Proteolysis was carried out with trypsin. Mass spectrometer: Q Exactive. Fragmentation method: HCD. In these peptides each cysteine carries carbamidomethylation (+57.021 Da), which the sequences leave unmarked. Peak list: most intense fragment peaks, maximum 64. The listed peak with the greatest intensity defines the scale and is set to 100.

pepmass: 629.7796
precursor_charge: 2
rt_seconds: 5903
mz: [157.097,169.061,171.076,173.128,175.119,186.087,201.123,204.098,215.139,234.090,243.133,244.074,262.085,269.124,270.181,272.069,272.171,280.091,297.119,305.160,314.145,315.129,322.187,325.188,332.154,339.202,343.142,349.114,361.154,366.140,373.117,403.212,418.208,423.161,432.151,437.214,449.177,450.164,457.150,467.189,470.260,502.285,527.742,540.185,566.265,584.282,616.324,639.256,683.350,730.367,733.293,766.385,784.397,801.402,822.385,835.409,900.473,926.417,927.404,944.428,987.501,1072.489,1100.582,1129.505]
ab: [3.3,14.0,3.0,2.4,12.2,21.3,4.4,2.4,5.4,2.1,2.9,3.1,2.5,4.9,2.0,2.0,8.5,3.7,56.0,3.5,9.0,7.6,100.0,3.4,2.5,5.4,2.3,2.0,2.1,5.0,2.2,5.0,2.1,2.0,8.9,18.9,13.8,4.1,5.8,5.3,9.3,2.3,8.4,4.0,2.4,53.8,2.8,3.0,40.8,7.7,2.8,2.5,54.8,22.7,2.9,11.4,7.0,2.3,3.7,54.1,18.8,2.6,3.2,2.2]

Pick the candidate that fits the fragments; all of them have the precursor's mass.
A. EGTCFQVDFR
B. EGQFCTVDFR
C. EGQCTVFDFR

(C)
Series b and y, matched ions: 5 for A, 7 for B and 10 for C.

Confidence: 99%
Peaks accounted for: {"b2-H2O": 169.061, "int. TV-CO": 173.128, "y1": 175.119, "int. GQ": 186.087, "int. TV": 201.123, "int. CT-CO": 234.090, "int. CT-H2O": 244.074, "int. CT": 262.085, "b3-H2O": 297.119, "y2-NH3": 305.160, "b3": 315.129, "y2": 322.187, "int. CTV-H2O": 343.142, "int. CTV": 361.154, "y3": 437.214, "b4-H2O": 457.150, "y8-H2O^2": 527.742, "y4": 584.282, "y5": 683.350, "y6-H2O": 766.385, "y6": 784.397, "y7-H2O": 926.417, "y7-NH3": 927.404, "y7": 944.428, "y8": 1072.489, "y9": 1129.505}